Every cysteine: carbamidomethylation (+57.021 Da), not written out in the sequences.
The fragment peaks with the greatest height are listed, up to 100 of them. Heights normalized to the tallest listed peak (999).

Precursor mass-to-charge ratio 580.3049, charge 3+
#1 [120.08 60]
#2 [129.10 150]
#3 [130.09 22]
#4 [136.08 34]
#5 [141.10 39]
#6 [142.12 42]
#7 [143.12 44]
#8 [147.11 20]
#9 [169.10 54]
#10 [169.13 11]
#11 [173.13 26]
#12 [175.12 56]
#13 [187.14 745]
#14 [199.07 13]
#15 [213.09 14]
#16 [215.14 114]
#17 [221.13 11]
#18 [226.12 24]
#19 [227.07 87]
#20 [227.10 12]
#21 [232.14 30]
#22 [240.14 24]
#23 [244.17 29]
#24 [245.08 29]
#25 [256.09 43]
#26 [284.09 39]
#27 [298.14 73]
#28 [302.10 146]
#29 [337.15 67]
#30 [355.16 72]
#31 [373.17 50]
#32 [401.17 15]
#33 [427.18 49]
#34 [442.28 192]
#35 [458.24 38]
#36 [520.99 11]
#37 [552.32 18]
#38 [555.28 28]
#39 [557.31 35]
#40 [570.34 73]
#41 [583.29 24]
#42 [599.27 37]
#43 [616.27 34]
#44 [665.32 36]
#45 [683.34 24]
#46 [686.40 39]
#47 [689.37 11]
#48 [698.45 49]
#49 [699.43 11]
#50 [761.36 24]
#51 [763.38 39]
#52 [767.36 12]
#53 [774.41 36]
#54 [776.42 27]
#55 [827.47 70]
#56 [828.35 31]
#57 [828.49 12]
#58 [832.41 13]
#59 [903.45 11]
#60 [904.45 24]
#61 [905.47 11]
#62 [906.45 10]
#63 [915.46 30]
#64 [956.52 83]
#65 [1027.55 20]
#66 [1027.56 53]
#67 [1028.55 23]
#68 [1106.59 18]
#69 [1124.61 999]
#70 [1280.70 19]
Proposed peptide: TIEDGVPAEEKQPLGR
Estimated confidence: very strong
Mods: none; Molecular formula: C74H123N21O27; Calculated mass: 1737.8897 Da; Mass error: +1.8 ppm
Assignments: 141.10 [internal-PA-CO]; 169.10 [internal-PA]; 175.12 [y1]; 187.14 [a2]; 215.14 [b2]; 226.12 [internal-QP]; 227.07 [internal-ED-H2O]; 232.14 [y2]; 245.08 [internal-ED]; 284.09 [internal-EDG-H2O]; 298.14 [internal-PAE]; 302.10 [internal-EDG]; 401.17 [internal-EDGV]; 427.18 [internal-PAEE]; 442.28 [y4]; 555.28 [internal-PAEEK]; 570.34 [y5]; 683.34 [internal-PAEEKQ]; 827.47 [y7]; 956.52 [y8]; 1027.55 [y9]; 1028.55 [y9 isotope]; 1106.59 [y10-H2O]; 1124.61 [y10]; 1280.70 [y12]

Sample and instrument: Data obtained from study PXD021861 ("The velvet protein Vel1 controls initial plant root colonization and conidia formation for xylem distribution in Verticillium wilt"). Organism of origin: Verticillium dahliae JR2. Digestion of the proteins employed trypsin. MS used: Q Exactive HF. Where isotope peaks gave a fragment's charge, it was converted to its singly charged m/z.